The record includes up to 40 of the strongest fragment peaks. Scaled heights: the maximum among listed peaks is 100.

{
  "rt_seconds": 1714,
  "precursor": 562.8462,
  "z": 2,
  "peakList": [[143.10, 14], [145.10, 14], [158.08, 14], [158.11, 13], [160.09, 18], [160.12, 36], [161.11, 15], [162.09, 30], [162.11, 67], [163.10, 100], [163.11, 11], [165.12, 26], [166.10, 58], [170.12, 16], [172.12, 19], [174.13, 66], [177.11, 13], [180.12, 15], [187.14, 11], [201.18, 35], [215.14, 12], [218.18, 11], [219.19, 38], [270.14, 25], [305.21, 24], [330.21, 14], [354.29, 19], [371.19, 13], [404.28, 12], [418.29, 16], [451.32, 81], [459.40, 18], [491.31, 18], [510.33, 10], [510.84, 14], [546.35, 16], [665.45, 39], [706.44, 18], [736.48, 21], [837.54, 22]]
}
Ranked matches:
- SSLTATIK[+304.2054]: 99%
Elemental formula: C42[13C]7H89N12[15N]O16
Monoisotopic mass: 1123.6755 Da
Precursor error: +2.0 ppm
Intensity explained: 20%
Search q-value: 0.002
Observed mass: 1123.678 Da
Fragment assignments: y1 +K[+304.2054] 451.32 | y3 +TI 665.45 | y4 +A 736.48 | y5 +T 837.54 | y7-H2O 2+ 510.33 | b3-H2O 270.14 | b4-H2O 371.19

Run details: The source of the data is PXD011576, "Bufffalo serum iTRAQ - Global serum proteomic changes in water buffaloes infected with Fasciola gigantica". Origin (species): Bos taurus. The study examines how infection with the liver fluke Fasciola gigantica changes the serum proteome of water buffaloes, in search of diagnostic biomarkers. Infected and mock-infected buffaloes were sampled at 3, 42 and 70 days post-infection, and pooled serum samples were compared by iTRAQ 8-plex labelling. Selected proteins were then validated by PRM. Conditions of this sample: material: serum; extract: abundant protein depletion (ProteoMiner), tryptic peptides. Proteolytic enzyme: trypsin. The peptide ions were fragmented by HCD; the mass spectrometer was LTQ Orbitrap.